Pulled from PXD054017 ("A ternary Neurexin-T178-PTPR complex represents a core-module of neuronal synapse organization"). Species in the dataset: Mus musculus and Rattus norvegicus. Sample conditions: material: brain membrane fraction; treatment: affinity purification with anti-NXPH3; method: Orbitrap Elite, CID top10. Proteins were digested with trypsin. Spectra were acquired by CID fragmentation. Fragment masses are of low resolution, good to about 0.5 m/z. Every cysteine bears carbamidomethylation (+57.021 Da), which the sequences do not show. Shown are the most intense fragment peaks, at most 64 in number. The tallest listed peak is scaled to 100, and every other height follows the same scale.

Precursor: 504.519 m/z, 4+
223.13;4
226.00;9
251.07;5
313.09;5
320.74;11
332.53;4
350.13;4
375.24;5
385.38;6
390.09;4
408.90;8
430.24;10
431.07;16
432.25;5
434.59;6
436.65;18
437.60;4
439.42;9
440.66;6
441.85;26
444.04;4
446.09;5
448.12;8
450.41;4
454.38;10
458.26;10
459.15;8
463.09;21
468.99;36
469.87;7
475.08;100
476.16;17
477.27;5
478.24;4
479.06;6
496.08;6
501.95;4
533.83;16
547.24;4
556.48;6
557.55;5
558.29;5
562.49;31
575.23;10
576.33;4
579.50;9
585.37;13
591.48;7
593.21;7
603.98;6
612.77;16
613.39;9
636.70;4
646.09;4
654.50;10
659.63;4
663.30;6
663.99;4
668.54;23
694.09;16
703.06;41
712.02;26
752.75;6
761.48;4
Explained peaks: 320.74 (y5^2+), 441.85 (y7^2+), 533.83 (y9^2+), 562.49 (y10^2+), 612.77 (y11^2+), 712.02 (y13^2+), 761.48 (y14^2+), 593.21 (b5), 654.50 (y12-H2O^2+), 703.06 (y13-H2O^2+), 226.00 (b2-H2O), 575.23 (b5-H2O), 475.08 (b9^2+ or y13^3+)
Candidate peptides:
  ENSYVPTTGAIIEIHSKR (99%)
Modifications: none
Chemical formula: C88H143N25O29
Backbone bonds with an ion: 7 of 17
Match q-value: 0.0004
Source protein: Seipin (Bscl2, Q9Z2E9)
Position in protein: 189-206
Species: Mus musculus
Neutral mass: 2014.047 Da